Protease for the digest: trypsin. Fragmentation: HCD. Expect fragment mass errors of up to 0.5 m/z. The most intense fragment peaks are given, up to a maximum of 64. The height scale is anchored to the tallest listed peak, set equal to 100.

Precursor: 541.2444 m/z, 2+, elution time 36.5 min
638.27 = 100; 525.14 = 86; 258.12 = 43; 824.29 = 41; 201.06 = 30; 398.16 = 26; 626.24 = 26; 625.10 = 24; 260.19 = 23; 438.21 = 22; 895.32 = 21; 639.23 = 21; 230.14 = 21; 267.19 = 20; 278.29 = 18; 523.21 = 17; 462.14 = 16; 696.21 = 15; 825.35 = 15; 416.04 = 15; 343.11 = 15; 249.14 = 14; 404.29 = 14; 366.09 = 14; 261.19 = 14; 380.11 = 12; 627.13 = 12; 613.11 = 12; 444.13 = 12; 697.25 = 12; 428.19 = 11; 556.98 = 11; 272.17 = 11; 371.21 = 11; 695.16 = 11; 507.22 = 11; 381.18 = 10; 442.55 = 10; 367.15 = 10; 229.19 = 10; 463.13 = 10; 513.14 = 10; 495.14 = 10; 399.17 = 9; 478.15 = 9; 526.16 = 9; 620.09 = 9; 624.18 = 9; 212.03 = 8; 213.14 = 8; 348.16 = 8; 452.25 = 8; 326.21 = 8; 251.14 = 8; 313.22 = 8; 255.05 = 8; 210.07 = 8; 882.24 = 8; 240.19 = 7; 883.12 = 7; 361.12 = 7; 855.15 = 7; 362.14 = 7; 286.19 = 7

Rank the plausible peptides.
ADAWLSC[Carbamidomethyl]MK, high, 99%

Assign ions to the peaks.
* 230.14 = a3+
* 240.19 = b3-H2O+
* 258.12 = b3+
* 260.19 = y2-H2O+
* 278.29 = y2+
* 438.21 = y3+
* 444.13 = b4+
* 507.22 = y4-H2O+
* 525.14 = y4+
* 526.16 = y4+ 13C
* 626.24 = b6-H2O+
* 627.13 = b6-H2O+ 13C
* 638.27 = y5+
* 639.23 = y5+ 13C
* 824.29 = y6+
* 825.35 = y6+ 13C
* 895.32 = y7+

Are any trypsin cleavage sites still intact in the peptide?
There are none.